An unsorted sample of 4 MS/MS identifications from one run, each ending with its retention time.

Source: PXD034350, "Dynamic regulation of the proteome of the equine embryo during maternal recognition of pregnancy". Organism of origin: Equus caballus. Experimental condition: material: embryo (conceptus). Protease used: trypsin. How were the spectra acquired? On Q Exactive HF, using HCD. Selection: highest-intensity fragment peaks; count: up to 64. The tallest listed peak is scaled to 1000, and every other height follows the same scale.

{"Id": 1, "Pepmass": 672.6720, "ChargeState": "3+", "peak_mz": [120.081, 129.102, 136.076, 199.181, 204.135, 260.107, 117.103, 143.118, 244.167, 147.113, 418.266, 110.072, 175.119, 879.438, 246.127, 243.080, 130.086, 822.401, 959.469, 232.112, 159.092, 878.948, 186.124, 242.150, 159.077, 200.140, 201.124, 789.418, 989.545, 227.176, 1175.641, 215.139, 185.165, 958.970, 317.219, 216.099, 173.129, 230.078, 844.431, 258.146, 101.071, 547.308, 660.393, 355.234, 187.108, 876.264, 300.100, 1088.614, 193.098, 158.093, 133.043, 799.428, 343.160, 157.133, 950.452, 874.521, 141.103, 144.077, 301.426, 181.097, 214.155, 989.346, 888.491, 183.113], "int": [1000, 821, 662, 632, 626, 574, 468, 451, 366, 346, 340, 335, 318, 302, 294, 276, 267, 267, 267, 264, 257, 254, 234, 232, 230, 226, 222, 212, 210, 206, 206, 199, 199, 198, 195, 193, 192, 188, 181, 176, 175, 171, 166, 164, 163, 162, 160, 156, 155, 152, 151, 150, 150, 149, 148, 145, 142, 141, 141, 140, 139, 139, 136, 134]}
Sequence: VC(cam)IDSEHSVDTLLETLGK, 99%
Peak annotations: 110.07 = imm. H | 129.10 = y1-18 | 130.09 = y1-17 | 133.04 = imm. C(cam) | 147.11 = y1 | 186.12 = y2-18 | 187.11 = y2-17 | 201.12 = y4-17(2+) | 204.14 = y2 | 232.11 = a2 | 260.11 = b2 | 317.22 = y3 | 418.27 = y4 | 547.31 = y5 | 660.39 = y6 | 822.40 = y15(2+) | 874.52 = y8 | 878.95 = y16(2+) | 950.45 = y17-17(2+) | 958.97 = y17(2+) | 959.47 = y17(2+)+i | 989.55 = y9 | 1088.61 = y10 | 1175.64 = y11
Elution time: 41.3 minutes

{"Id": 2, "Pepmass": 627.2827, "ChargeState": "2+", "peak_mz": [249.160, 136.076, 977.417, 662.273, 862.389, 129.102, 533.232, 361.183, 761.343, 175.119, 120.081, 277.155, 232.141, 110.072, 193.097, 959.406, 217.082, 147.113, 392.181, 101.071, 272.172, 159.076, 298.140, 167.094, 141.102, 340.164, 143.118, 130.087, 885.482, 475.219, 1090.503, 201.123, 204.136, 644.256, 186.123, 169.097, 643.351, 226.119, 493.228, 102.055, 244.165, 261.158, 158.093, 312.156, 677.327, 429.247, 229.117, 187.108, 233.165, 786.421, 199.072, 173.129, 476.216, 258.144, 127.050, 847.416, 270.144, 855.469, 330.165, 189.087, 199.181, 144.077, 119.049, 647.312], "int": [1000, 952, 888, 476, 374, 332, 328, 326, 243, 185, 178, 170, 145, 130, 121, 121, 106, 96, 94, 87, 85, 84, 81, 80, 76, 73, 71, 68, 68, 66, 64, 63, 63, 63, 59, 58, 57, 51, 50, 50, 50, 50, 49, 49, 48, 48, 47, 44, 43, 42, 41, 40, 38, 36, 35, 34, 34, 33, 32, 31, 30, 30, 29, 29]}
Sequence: YIDTVEGDEGR, 90%
Peak annotations: 102.06 = imm. E | 136.08 = imm. Y | 158.09 = y1-17 | 173.13 = int(TV-28) | 175.12 = y1 | 189.09 = int(DT-28) | 199.07 = int(DT-18) | 201.12 = int(TV) | 217.08 = int(DT) | 229.12 = int(ID) | 232.14 = y2 | 249.16 = a2 | 277.16 = b2 | 312.16 = int(IDT-18) | 330.17 = int(IDT) | 361.18 = y3 | 392.18 = b3 | 475.22 = b4-18 | 493.23 = b4 | 533.23 = y5 | 662.27 = y6 | 761.34 = y7 | 862.39 = y8 | 959.41 = y9-18 | 977.42 = y9 | 1090.50 = y10
Elution time: 27.8 minutes

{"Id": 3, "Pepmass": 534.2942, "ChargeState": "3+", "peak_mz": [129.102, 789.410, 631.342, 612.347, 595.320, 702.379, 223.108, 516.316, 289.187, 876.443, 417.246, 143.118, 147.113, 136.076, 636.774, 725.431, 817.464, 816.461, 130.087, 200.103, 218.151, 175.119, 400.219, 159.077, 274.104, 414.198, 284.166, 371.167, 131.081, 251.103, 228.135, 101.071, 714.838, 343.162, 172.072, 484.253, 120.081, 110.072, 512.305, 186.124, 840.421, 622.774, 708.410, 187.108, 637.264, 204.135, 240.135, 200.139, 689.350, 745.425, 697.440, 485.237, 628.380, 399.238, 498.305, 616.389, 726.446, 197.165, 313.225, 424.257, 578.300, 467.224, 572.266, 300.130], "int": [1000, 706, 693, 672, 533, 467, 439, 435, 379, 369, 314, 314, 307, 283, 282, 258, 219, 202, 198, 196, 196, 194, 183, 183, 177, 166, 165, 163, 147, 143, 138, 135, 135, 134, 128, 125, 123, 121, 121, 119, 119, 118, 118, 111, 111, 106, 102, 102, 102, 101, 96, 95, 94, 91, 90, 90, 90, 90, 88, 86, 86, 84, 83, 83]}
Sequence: KIAQGNLSSADVQAAK, 99%
Peak annotations: 101.07 = imm. Q | 129.10 = y1-18 | 130.09 = y1-17 | 131.08 = int(SA-28) | 147.11 = y1 | 159.08 = int(SA) | 172.07 = int(GN) | 200.10 = int(AQ) | 200.14 = y2-18 | 218.15 = y2 | 228.14 = int(NL) | 274.10 = int(SAD) | 289.19 = y3 | 300.13 = int(QGN) | 313.23 = b3 | 343.16 = int(DVQ) | 371.17 = int(AQGN) | 399.24 = y4-18 | 400.22 = y4-17 | 414.20 = int(ADVQ) | 417.25 = y4 | 424.26 = b4-17 | 498.31 = b5 | 516.32 = y5 | 595.32 = b6-17 | 612.35 = b6 | 631.34 = y6 | 697.44 = a7 | 702.38 = y7 | 708.41 = b7-17 | 725.43 = b7 | 789.41 = y8 | 876.44 = y9
Elution time: 25.9 minutes

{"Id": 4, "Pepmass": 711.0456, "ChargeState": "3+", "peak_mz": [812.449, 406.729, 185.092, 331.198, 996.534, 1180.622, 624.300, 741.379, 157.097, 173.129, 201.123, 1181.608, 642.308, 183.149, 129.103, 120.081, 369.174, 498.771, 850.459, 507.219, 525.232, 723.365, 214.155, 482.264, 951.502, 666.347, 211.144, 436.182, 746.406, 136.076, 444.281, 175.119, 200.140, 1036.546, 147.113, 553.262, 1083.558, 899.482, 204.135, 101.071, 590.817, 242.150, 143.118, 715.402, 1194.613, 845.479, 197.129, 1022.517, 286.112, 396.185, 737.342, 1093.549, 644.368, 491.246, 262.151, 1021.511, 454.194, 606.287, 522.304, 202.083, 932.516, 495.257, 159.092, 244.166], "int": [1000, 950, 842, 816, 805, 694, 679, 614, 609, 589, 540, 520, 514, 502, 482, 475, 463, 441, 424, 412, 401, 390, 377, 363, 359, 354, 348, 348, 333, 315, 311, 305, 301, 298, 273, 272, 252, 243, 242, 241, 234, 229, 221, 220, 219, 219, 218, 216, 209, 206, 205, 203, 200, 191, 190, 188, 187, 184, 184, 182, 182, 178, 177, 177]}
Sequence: ESGPTAVVPLPSPSPAAEIPSK, 99%
Peak annotations: 129.10 = y1-18 | 147.11 = y1 | 157.10 = y3-18(2+) | 183.15 = int(PL-28) | 185.09 = int(PS) | 197.13 = int(VP) | 211.14 = int(PL) | 331.20 = y3 | 369.17 = int(PSPS) | 406.73 = y8(2+) | 444.28 = y4 | 454.19 = b5-18 | 482.26 = int(PAAEI) | 498.77 = y10(2+) | 525.23 = b6-18 | 553.26 = int(PSPAAE) | 590.82 = y12(2+) | 624.30 = b7-18 | 642.31 = b7 | 644.37 = y6 | 715.40 = y7 | 723.37 = b8-18 | 741.38 = b8 | 812.45 = y8 | 899.48 = y9 | 996.53 = y10 | 1083.56 = y11 | 1180.62 = y12
Elution time: 37.6 minutes